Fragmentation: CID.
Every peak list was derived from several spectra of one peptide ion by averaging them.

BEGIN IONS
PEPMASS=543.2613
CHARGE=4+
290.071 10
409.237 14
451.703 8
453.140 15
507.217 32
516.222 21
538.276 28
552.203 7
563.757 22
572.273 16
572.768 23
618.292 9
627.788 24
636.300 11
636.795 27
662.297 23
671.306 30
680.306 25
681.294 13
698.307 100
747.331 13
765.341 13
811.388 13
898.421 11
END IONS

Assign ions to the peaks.
* 409.237 = y(3) +YVK
* 538.276 = y(4) +E
* 698.307 = y(5) +C(+57.02)
* 811.388 = y(6) +L
* 898.421 = y(7) +S
* 636.300 = b(6)
* 765.341 = b(7) +E
* 451.703 = b(8)^2+ +H
* 516.222 = b(9)^2+ +E
* 572.768 = b(10)^2+ +L
* 636.795 = b(11)^2+ +Q
* 680.306 = b(12)^2+ +S
* 618.292 = b(6)-H2O
* 747.331 = b(7)-H2O
* 507.217 = b(9)-H2O^2+
* 563.757 = b(10)-H2O^2+
* 627.788 = b(11)-H2O^2+
* 671.306 = b(12)-H2O^2+
* 290.071 = internal C(+57.02)E
* 453.140 = internal C(+57.02)EY
* 552.203 = internal C(+57.02)EYV

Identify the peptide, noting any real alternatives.
EGQHLAEHELQSLC(+57.02)EYVK (prob. 0.99)

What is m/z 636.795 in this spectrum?
Identity of m/z 636.795: b(11)^2+ - the first 11 residues (EGQHLAEHELQ), charge 2+.

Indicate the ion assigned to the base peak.
m/z 698.307, ion y(5), the last 5 residues (CEYVK), charge 1+.

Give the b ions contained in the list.
b6, b7, b8, b9, b10, b11 and b12.

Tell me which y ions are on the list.
y3, y4, y5, y6 and y7.